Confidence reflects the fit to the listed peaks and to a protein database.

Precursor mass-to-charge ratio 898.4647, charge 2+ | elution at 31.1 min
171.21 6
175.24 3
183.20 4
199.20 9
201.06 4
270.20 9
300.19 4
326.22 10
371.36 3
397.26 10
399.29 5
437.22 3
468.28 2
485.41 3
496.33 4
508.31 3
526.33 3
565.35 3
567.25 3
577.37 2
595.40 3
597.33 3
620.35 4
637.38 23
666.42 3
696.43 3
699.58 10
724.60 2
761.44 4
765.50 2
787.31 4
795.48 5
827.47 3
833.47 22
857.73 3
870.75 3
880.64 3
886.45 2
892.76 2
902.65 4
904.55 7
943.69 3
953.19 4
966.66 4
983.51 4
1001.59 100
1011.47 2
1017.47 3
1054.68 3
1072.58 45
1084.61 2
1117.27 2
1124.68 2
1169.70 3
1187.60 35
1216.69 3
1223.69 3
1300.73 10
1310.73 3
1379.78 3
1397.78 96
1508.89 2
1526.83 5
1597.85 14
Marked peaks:
175.24 → y(1)
637.38 → y(5)
833.47 → y(7)
904.55 → y(8)
1001.59 → y(9)
1072.58 → y(10)
1187.60 → y(11)
1300.73 → y(12)
1397.78 → y(13)
699.58 → y(13)^2+
1526.83 → y(14)
1597.85 → y(15)
199.20 → b(2)
270.20 → b(3)
399.29 → b(4)
496.33 → b(5)
795.48 → b(8)
620.35 → y(5)-NH3
886.45 → y(8)-H2O
983.51 → y(9)-H2O
1054.68 → y(10)-H2O
1169.70 → y(11)-H2O
1379.78 → y(13)-H2O
1508.89 → y(14)-H2O
171.21 → a(2)
371.36 → a(4)
468.28 → a(5)
696.43 → a(7)
Ranking: {"VVAEPIDAPAPVPSYDR": "99%"}
Precursor mass error: -0.2 ppm
Intensity explained: 79%
Bond coverage: 11 of 16
Observed mass: 1794.915 Da

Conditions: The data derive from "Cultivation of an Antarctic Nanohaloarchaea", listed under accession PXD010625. Conditions of this sample: run type: fraction series; organism: Candidatus Nanohaloarchaeum antarcticus with Halorubrum lacusprofundi (enrichment co-culture); material: cells (whole cell protein extract); extract: SDS-PAGE gel slice, in-gel trypsin digest; fraction: gel slice 52-95 kDa. Proteins were proteolysed with trypsin. The peptides were measured on Orbitrap Fusion Lumos. Fragment m/z values are accurate only to about 0.5.